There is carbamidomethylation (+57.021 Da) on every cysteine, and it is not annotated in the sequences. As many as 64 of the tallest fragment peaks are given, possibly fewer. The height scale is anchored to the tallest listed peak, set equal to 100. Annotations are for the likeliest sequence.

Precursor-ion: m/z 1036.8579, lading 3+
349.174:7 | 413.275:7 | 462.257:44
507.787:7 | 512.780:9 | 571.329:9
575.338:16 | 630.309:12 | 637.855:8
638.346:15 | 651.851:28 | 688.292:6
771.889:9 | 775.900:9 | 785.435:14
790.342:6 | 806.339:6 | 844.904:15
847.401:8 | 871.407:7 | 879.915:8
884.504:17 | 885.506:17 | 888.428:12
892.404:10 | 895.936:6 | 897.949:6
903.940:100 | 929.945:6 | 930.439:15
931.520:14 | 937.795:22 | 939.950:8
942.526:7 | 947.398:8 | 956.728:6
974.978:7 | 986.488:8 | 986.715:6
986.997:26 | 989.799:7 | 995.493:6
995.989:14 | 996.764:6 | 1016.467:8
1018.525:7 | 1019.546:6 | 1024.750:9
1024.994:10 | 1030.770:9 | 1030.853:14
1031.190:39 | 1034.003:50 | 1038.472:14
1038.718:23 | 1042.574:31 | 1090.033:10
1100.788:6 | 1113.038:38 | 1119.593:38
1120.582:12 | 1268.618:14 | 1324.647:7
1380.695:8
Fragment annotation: y3 at 349.174, y4 at 462.257, y5 at 575.338, y8 at 931.520, y9 at 1018.525, y10 at 1119.593, y16++ at 903.940, y18++ at 1034.003, y20++ at 1113.038, b4 at 413.275, b7 at 785.435, b8 at 884.504, b10 at 1042.574, b12++ at 651.851, b15++ at 844.904, b16++ at 888.428, b18++ at 995.493, b25++ at 1380.695, y18-H2O++ at 1024.994, b10-H2O++ at 512.780, b14-NH3++ at 771.889, b16-NH3++ at 879.915, b17-H2O++ at 929.945, b17-NH3++ at 930.439, b18-H2O++ at 986.488, b18-NH3++ at 986.997, prec-H2O+++ at 1030.853, prec-NH3+++ at 1031.190, internal PCESTI at 688.292, b8 13C at 885.506, b18++ 13C at 995.989
Hits:
- SLVIKDEVGTPYPCESTITSDQLILDSK [0.90]
Modified residues: only the fixed ones
Formula: C135H222N32O49S
Theoretical neutral mass: 3107.5584 Da
Mass error: -2.1 ppm
Explained intensity: 68%
Bond coverage: 13 of 27
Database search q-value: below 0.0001
Neutral mass: 3107.552 Da
Residues the ladder does not order: S1-I4, K5-E7, G9-T10, P11-Y12, P13-E15, T17-I18, D21-L23, D26-K28

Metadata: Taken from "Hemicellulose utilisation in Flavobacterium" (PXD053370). Derived from Flavobacterium sp. F52. Cultures harvested at mid-late growth, lysed by boiling in LDS buffer, single SDS-PAGE gel band excised, reduced/alkylated, trypsin digested; nanoLC-ESI-MS/MS on Orbitrap Fusion, 60 min gradient, 25 cm column; MaxQuant LFQ. Sample conditions: strain: DSM2064 (UW101); material: whole cells; medium: minimal A medium with xyloglucan. Enzymatic digestion was performed using trypsin. For these measurements the instrument was Orbitrap Fusion.